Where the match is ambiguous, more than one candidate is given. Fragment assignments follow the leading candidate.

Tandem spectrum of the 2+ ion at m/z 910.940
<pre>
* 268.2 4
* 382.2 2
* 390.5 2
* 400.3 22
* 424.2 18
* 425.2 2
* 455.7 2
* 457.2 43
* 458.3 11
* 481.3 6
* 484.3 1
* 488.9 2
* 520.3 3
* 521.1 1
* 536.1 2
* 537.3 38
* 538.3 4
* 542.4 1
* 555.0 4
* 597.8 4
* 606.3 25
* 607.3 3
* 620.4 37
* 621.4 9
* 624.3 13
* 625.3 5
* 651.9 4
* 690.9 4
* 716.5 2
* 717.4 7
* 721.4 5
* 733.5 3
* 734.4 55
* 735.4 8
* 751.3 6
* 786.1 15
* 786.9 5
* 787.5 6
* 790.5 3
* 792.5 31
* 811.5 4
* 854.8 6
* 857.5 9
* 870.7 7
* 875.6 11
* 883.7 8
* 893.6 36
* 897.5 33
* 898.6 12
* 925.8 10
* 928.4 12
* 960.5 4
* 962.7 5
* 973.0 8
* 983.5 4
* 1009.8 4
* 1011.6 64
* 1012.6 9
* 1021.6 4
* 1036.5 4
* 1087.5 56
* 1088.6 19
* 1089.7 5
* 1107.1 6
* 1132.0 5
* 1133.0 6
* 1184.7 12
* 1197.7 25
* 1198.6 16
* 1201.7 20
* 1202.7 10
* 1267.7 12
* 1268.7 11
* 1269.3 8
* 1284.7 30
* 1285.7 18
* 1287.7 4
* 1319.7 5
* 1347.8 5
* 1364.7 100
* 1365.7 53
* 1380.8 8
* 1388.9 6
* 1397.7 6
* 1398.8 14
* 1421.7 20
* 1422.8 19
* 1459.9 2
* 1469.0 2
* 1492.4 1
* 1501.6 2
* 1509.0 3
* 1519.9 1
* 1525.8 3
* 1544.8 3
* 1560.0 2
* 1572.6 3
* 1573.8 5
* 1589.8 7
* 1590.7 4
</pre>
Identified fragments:
- 268.2: a(3)
- 400.3: y(4)
- 424.2: b(4)
- 425.2: b(4) isotope
- 457.2: y(5)
- 458.3: y(5) isotope
- 520.3: b(5)-NH3
- 537.3: b(5)
- 538.3: b(5) isotope
- 606.3: b(6)-H2O
- 620.4: y(6)
- 621.4: y(6) isotope
- 624.3: b(6)
- 625.3: b(6) isotope
- 717.4: y(7)-NH3
- 734.4: y(7)
- 735.4: y(7) isotope
- 792.5: b(7)-H2O
- 897.5: y(8)
- 898.6: y(8) isotope
- 1011.6: y(9)
- 1012.6: y(9) isotope
- 1087.5: b(9)
- 1088.6: b(9) isotope
- 1197.7: y(10)
- 1198.6: y(10) isotope
- 1201.7: b(10)
- 1202.7: b(10) isotope
- 1267.7: y(11)-NH3
- 1268.7: y(11)-NH3 isotope
- 1284.7: y(11)
- 1285.7: y(11) isotope
- 1347.8: b(11)-NH3
- 1364.7: b(11)
- 1365.7: b(11) isotope
- 1397.7: y(12)
- 1421.7: b(12)
- 1422.8: b(12) isotope
- 1525.8: y(13)
- 1589.8: b(14)
- 1590.7: b(14) isotope
ID: (fo)-GPLQLSWNYNYGPAGR (confidence 0.45) / (fo)-GPIQLSWNYNYGPAGR (confidence 0.45)
Mass alone cannot separate the I and L versions.

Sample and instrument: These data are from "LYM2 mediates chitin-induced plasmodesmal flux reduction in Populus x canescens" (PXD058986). Sample source (organism): Populus tremula x Populus alba. The study asks whether poplar LYM2 paralogs and PcLYM2-2 splice variants are made as proteins and bind chitin. Leaf protein extracts of soil-grown grey poplar were enriched on chitin magnetic beads, and the pull-downs were separated by SDS-PAGE, digested in-gel and analysed by LC-MS/MS; there is no control group. Experimental condition: strain: INRA 717-1B4; material: leaf; extract: chitin bead affinity pull-down, SDS-PAGE gel slice in-gel tryptic digest. The protease here was trypsin. The experiment used LTQ Orbitrap Velos as its mass spectrometer. Expect fragment mass errors of up to 0.5 m/z.